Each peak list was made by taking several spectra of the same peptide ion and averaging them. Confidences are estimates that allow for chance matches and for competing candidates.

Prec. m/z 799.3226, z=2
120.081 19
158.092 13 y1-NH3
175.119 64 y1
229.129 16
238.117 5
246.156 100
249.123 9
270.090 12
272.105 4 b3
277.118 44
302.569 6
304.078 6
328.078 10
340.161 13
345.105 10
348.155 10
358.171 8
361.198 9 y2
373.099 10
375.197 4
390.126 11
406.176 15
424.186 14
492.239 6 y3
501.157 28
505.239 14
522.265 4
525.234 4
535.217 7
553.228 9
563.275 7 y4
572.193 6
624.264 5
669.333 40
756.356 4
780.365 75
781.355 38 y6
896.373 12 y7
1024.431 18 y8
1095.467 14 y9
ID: CPACQAQDSMAMWR (prob. 99%)
PTMs: none
Calculated mass: 1596.6306 Da
Share of listed intensity explained: 26%
Bonds covered: 9 of 13
Protein: Uncharacterized protein YheV (yheV, P0ADW8)
Protein's organism: Escherichia coli

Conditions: The biological source of the sample is Escherichia coli. Tandem mass spectra were obtained by HCD.